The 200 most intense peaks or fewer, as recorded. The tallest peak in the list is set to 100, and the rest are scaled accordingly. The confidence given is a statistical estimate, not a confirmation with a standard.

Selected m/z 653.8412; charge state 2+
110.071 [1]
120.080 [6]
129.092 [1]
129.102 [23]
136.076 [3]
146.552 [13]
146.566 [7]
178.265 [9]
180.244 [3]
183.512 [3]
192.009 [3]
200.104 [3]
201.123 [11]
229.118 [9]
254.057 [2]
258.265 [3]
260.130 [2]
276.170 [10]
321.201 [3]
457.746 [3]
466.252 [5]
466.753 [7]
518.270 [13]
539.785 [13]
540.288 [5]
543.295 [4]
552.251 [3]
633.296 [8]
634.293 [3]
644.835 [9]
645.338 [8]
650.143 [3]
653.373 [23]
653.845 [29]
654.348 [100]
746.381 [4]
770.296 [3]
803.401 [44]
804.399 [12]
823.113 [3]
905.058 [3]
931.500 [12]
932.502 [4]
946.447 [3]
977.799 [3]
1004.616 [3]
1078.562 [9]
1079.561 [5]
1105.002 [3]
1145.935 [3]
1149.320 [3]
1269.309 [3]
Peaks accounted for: 518.27 y(4), 633.30 y(5), 746.38 y(6), 803.40 y(7), 931.50 y(8), 466.25 y(8)^2+, 1078.56 y(9), 539.79 y(9)^2+, 229.12 b(2), 457.75 y(8)-17^2+, 543.30 b(5)-18, 201.12 a(2), 644.84 prec-18^2+, 653.85 prec^2+, 276.17 internal FK, 120.08 imm. F, 540.29 y(9)^2+ iso1, 645.34 prec-18^2+ iso1, 804.40 y(7) iso1, 932.50 y(8) iso1, 1079.56 y(9) iso1
Likeliest peptide: EVFKGIDNRTQ
Est. probability: 99%
Formula: C56H91N17O19; Monoisotopic mass: 1305.6677 Da; Error: +0.1 ppm; Bonds covered: 6 of 10; Order not fixed by the main ion series: E1-V2, N8-Q11

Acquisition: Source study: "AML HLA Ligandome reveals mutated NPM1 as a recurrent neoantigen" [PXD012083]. The sample is from Homo sapiens. Cell lysis, HLA class I capture with W6/32 or HLA-DR capture with L243 on Protein A Sepharose, acetic acid elution, MWCO filtration, C18 StageTip desalting; nanoLC-MS/MS on in-house C18 columns, Orbitrap Elite (patients) or Fusion Lumos (cell lines). Keep in mind that nobody digested this sample with a protease before measuring it. Fragmentation used: HCD.